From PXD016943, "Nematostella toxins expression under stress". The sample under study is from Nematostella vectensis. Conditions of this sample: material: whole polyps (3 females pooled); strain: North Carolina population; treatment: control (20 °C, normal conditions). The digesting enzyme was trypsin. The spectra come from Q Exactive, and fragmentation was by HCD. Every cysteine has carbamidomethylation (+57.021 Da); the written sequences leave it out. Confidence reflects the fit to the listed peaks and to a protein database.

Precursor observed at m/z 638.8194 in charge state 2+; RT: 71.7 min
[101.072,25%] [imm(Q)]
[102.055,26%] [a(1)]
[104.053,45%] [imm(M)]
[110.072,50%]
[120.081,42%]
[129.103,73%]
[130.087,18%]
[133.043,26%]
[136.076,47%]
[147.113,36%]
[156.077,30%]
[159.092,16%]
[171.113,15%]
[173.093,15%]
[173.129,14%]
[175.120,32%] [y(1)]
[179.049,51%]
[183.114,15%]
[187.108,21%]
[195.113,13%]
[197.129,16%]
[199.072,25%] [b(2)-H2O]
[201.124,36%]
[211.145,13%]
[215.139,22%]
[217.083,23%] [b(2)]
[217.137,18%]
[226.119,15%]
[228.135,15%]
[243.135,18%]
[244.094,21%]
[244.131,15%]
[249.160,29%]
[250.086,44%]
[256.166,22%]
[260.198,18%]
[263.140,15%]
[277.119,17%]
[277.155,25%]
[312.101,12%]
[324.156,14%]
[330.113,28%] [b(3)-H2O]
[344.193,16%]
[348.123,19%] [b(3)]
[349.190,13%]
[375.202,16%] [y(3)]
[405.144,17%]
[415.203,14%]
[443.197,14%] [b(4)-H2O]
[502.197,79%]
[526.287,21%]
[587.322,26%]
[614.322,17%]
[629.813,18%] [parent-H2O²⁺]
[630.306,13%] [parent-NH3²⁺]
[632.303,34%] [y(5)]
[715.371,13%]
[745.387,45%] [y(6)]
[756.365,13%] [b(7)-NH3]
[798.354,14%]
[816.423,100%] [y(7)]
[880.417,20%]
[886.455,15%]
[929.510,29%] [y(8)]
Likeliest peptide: ESMIALQEAER - near certain, 99%
Mods: none
Chemical formula: C52H89N15O20S
Theoretical neutral mass: 1275.6129 Da
Explained intensity: 31%
Backbone bonds with an ion: 7 of 10
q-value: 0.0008
Protein's organism: Nematostella vectensis
Neutral mass: 1275.624 Da